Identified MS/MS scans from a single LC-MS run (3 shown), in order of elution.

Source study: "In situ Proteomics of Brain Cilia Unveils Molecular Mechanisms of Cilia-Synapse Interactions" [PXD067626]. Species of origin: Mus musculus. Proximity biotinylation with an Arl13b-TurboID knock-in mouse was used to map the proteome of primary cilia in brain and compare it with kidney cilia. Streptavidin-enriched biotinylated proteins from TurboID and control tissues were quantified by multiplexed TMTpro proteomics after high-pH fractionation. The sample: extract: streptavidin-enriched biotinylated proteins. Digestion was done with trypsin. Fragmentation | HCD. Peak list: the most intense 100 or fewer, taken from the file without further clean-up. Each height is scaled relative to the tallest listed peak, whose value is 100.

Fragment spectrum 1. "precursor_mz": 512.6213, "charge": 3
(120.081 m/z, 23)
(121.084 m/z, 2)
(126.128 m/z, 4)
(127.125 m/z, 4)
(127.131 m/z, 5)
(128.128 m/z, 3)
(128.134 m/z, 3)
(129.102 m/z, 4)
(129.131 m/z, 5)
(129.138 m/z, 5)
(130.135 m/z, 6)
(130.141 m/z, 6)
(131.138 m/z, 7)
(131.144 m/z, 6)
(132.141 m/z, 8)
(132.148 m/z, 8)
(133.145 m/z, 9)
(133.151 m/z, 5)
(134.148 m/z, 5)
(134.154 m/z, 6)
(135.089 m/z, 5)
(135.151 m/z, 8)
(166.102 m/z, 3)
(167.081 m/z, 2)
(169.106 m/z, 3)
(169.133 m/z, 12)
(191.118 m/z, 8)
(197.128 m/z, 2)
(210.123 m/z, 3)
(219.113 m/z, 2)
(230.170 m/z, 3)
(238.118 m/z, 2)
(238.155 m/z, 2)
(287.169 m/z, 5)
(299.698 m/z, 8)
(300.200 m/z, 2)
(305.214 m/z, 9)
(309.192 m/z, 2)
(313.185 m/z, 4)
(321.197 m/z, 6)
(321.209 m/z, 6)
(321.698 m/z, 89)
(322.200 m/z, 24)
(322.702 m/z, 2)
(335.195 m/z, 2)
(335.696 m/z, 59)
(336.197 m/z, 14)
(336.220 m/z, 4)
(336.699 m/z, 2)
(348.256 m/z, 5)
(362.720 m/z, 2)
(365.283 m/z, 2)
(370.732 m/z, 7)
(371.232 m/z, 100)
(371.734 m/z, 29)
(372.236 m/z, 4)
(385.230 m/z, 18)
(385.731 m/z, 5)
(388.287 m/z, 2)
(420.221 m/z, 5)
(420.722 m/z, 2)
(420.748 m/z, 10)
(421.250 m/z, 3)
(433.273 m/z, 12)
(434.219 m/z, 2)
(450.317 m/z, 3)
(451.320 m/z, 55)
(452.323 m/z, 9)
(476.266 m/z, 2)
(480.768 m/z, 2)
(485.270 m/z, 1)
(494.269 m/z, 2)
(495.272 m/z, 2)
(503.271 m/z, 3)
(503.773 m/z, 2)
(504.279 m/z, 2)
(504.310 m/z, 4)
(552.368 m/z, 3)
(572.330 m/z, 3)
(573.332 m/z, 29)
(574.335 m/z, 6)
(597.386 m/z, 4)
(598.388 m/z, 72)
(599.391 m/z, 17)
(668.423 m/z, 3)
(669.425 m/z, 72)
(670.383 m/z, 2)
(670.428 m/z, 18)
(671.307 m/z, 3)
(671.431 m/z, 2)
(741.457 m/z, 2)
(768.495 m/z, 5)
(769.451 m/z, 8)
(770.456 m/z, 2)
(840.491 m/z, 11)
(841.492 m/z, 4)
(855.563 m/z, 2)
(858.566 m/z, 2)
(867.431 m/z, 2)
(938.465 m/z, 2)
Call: [TMTpro]-QAS[Phospho]PVAFK[TMTpro]
Probability: 99%
Close rivals: none close
Ion assignments:
- y1, 451.320
- y2, 598.388
- y2^2+, 299.698
- y3, 669.425
- y4, 768.495
- b1, 433.273
- b2, 504.310
- b3, 671.307
- b5, 867.431
- b6, 938.465
- b3-98, 573.332
- b4-98, 670.383
- b5-98, 769.451
- b6-98, 840.491
- internal PV-28, 169.133
- internal AF-28, 191.118
- internal PV, 197.128
- internal AF, 219.113
- imm. F, 120.081
- cleaved tag, 305.214
- tag reporter, 126.128
- tag reporter, 127.125
- tag reporter, 127.131
- tag reporter, 128.128
- tag reporter, 128.134
- tag reporter, 129.131
- tag reporter, 129.138
- tag reporter, 130.135
- tag reporter, 130.141
- tag reporter, 131.138
- tag reporter, 131.144
- tag reporter, 132.141
- tag reporter, 132.148
- tag reporter, 133.145
- tag reporter, 133.151
- tag reporter, 134.148
- tag reporter, 134.154
- tag reporter, 135.151
- imm. F iso1, 121.084
- y2^2+ iso1, 300.200
- y1 iso1, 452.323
- b3-98 iso1, 574.335
- y2 iso1, 599.391
- y3 iso1, 670.428
- y3 iso2, 671.431
- b5-98 iso1, 770.456
- b6-98 iso1, 841.492

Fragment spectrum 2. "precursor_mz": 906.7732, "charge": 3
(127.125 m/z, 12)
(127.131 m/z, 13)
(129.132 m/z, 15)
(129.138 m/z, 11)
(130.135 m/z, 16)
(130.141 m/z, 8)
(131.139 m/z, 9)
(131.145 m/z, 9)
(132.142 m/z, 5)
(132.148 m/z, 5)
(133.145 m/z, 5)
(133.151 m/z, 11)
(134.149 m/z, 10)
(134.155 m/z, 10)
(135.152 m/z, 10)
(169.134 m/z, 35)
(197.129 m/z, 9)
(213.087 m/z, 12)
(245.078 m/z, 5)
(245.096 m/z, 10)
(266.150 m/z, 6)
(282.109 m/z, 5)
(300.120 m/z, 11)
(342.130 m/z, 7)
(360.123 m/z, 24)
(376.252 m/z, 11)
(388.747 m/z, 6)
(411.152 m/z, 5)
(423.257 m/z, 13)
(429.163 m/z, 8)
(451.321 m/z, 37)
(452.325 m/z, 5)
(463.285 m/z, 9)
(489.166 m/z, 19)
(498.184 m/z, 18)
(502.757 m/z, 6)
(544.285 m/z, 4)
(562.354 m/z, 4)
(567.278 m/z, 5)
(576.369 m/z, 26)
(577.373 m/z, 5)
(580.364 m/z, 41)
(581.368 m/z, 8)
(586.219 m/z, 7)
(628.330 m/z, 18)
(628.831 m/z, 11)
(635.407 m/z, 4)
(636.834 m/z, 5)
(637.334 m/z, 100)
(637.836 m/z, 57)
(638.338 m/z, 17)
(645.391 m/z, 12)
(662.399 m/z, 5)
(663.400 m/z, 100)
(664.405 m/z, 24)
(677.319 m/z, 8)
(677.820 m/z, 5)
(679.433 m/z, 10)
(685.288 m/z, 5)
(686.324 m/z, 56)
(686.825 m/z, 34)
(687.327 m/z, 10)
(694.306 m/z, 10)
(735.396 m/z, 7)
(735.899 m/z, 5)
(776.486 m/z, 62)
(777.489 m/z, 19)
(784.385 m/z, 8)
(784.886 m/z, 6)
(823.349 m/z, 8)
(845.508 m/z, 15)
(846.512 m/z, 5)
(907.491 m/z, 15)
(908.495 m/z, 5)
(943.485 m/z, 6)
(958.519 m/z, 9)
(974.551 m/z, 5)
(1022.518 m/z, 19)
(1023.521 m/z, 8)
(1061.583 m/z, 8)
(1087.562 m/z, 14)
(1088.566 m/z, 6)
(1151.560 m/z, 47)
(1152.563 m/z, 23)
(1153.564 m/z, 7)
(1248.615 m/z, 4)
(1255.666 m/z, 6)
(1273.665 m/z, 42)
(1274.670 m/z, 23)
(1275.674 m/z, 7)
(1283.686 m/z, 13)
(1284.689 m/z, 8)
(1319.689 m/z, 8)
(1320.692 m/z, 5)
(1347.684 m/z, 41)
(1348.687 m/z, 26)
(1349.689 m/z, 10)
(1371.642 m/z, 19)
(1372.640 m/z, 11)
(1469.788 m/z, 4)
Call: [TMTpro]-ASLSPM[Oxidation]DEPVPDSES[Phospho]PVEK[TMTpro]
Probability: 98%
Close rivals: none close
Ion assignments:
- y1, 451.321
- y2, 580.364
- y3, 679.433
- y4, 776.486
- y4^2+, 388.747
- y5, 943.485
- y9, 1371.642
- y9^2+, 686.324
- y11^2+, 784.385
- b1, 376.252
- b2, 463.285
- b3, 576.369
- b4, 663.400
- b7, 1022.518
- b8, 1151.560
- b9, 1248.615
- b10, 1347.684
- y2-18, 562.354
- y5-98, 845.508
- y5-98^2+, 423.257
- y6-98, 974.551
- y7-98, 1061.583
- y9-98, 1273.665
- y9-98^2+, 637.334
- y9-18^2+, 677.319
- y11-98, 1469.788
- y11-98^2+, 735.396
- b4-18, 645.391
- b7-64, 958.519
- b8-64, 1087.562
- b10-64, 1283.686
- a4, 635.407
- a10, 1319.689
- internal PV-28, 169.134
- internal PV, 197.129
- internal PD, 213.087
- internal DE, 245.078
- internal PM[Oxidation], 245.096
- internal PDS-18, 282.109
- internal PDS, 300.120
- internal DEP, 342.130
- internal PM[Oxidation]D, 360.123
- internal PDSE, 429.163
- internal PM[Oxidation]DE, 489.166
- internal PM[Oxidation]DEP, 586.219
- internal PM[Oxidation]DEPV, 685.288
- tag reporter, 127.125
- tag reporter, 127.131
- tag reporter, 129.132
- tag reporter, 129.138
- tag reporter, 130.135
- tag reporter, 130.141
- tag reporter, 131.139
- tag reporter, 131.145
- tag reporter, 132.142
- tag reporter, 132.148
- tag reporter, 133.145
- tag reporter, 133.151
- tag reporter, 134.149
- tag reporter, 134.155
- tag reporter, 135.152
- y1 iso1, 452.325
- b3 iso1, 577.373
- y2 iso1, 581.368
- y9-98^2+ iso1, 637.836
- y9-98^2+ iso2, 638.338
- b4 iso1, 664.405
- y9-18^2+ iso1, 677.820
- y9^2+ iso1, 686.825
- y9^2+ iso2, 687.327
- y11-98^2+ iso1, 735.899
- y4 iso1, 777.489
- y11^2+ iso1, 784.886
- y5-98 iso1, 846.512
- b7 iso1, 1023.521
- b8-64 iso1, 1088.566
- b8 iso1, 1152.563
- b8 iso2, 1153.564
- y9-98 iso1, 1274.670
- y9-98 iso2, 1275.674
- b10-64 iso1, 1284.689
- a10 iso1, 1320.692
- b10 iso1, 1348.687
- b10 iso2, 1349.689
- y9 iso1, 1372.640

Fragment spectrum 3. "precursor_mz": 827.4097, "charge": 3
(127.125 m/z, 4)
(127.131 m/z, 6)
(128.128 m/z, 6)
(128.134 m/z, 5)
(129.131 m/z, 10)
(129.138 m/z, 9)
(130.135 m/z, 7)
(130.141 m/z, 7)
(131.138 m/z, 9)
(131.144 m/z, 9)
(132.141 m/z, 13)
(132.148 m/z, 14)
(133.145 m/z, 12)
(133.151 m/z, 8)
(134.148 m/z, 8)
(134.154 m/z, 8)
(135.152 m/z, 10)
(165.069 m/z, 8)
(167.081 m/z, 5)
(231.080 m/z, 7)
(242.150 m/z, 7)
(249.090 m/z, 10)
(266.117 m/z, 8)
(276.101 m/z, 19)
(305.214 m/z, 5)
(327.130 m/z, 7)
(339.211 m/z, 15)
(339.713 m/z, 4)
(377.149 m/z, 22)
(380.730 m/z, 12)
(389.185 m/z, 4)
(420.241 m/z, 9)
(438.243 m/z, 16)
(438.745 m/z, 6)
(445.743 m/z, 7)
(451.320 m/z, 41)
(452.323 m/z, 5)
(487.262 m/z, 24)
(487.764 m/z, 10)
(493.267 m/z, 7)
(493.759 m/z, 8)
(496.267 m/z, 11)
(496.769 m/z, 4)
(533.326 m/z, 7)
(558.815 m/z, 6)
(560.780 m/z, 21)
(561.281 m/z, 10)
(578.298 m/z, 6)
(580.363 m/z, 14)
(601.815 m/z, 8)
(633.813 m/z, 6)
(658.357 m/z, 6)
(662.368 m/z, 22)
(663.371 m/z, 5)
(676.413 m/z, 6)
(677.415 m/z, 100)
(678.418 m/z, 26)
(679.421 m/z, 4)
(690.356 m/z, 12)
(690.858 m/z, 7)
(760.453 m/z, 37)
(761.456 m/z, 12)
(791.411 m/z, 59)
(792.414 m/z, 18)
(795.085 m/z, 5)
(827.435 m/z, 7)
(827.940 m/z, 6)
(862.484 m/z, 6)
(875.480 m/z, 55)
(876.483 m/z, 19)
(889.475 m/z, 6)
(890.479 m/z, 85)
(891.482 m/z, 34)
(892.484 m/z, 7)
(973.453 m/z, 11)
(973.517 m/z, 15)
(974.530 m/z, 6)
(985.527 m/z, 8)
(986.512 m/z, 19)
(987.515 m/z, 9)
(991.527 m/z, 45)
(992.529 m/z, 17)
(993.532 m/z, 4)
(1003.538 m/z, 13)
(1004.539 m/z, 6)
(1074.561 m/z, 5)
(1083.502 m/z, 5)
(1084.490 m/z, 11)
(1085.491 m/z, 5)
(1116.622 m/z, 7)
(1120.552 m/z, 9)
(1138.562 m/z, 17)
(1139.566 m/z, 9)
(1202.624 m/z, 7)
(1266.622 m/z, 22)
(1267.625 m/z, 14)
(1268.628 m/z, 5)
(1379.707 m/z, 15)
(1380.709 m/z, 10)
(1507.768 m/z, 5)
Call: [TMTpro]-DLEEVTM[Oxidation]QLQDT[Phospho]PEK[TMTpro]
Probability: 99%
Close rivals: none close
Ion assignments:
- y1, 451.320
- y2, 580.363
- y3, 677.415
- y3^2+, 339.211
- y5, 973.453
- b1, 420.241
- b2, 533.326
- b3, 662.368
- b4, 791.411
- b5, 890.479
- b6, 991.527
- b7, 1138.562
- b8, 1266.622
- b9, 1379.707
- b10, 1507.768
- y4-98, 760.453
- y4-98^2+, 380.730
- y5-98, 875.480
- y5-98^2+, 438.243
- y6-98, 1003.538
- y6-18, 1083.502
- y6-17, 1084.490
- y7-98, 1116.622
- y7-98^2+, 558.815
- b6-18, 973.517
- b7-64, 1074.561
- b7-18, 1120.552
- b8-64, 1202.624
- a5, 862.484
- internal TM[Oxidation]-18, 231.080
- internal QL, 242.150
- internal TM[Oxidation], 249.090
- internal M[Oxidation]Q, 276.101
- internal TM[Oxidation]Q, 377.149
- internal M[Oxidation]QL, 389.185
- cleaved tag, 305.214
- tag reporter, 127.125
- tag reporter, 127.131
- tag reporter, 128.128
- tag reporter, 128.134
- tag reporter, 129.131
- tag reporter, 129.138
- tag reporter, 130.135
- tag reporter, 130.141
- tag reporter, 131.138
- tag reporter, 131.144
- tag reporter, 132.141
- tag reporter, 132.148
- tag reporter, 133.145
- tag reporter, 133.151
- tag reporter, 134.148
- tag reporter, 134.154
- tag reporter, 135.152
- y3^2+ iso1, 339.713
- y5-98^2+ iso1, 438.745
- y1 iso1, 452.323
- b3 iso1, 663.371
- y3 iso1, 678.418
- y3 iso2, 679.421
- y4-98 iso1, 761.456
- b4 iso1, 792.414
- y5-98 iso1, 876.483
- b5 iso1, 891.482
- b5 iso2, 892.484
- b6 iso1, 992.529
- b6 iso2, 993.532
- y6-98 iso1, 1004.539
- y6-17 iso1, 1085.491
- b7 iso1, 1139.566
- b8 iso1, 1267.625
- b8 iso2, 1268.628
- b9 iso1, 1380.709